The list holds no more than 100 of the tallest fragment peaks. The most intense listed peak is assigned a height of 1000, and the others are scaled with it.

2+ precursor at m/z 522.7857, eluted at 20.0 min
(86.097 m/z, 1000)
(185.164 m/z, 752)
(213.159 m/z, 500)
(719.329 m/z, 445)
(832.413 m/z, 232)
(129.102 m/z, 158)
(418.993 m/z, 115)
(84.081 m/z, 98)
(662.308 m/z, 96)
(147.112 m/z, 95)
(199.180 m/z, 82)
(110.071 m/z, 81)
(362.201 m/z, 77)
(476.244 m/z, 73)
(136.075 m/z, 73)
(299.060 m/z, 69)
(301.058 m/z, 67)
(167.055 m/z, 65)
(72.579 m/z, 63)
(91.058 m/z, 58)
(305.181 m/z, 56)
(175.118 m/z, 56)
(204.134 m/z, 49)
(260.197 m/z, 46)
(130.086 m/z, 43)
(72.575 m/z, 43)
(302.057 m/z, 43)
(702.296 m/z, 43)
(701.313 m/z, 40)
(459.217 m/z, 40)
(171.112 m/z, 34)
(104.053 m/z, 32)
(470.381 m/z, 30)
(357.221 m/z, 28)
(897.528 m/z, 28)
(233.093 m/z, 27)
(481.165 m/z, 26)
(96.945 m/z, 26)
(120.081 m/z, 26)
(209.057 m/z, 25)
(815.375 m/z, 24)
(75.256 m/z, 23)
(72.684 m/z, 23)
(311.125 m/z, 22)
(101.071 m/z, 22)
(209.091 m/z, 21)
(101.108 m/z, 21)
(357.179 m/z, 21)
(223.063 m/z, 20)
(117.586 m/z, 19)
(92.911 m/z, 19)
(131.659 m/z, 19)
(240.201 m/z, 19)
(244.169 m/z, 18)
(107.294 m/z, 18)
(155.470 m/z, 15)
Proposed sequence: VLIGGENGTGK, very high, 99%
Modifications: none | Chemical formula: C44H77N13O16 | Mass error: -4.1 ppm | Intensity explained: 73% | Bonds covered: 8 of 10 | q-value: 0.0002 | Order not shown by the fragments: V1-L2, G5-E6
Assignments: 84.081 imm(K-NH3), 86.097 imm(L/I), 101.108 imm(K), 129.102 y1-H2O, 130.086 y1-NH3, 147.112 y1, 171.112 IG internal, 185.164 a2, 204.134 y2, 213.159 b2, 305.181 y3, 362.201 y4, 459.217 y5-NH3, 476.244 y5, 662.308 y7, 701.313 y8-H2O, 702.296 y8-NH3, 719.329 y8, 832.413 y9

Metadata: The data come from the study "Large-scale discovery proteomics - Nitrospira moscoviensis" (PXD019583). The sample was obtained from Nitrospira moscoviensis. Sample details: run type: fraction series; strain: M-1; genome: NZ_CP011801.1; material: cells; medium: NOB mineral salts medium with nitrite; setting: membrane bioreactor, steady state; extract: soluble protein fraction, high pH reversed-phase fractionated; fraction: high pH fraction 3. Digestion protease: trypsin. The peptides were measured on Q Exactive.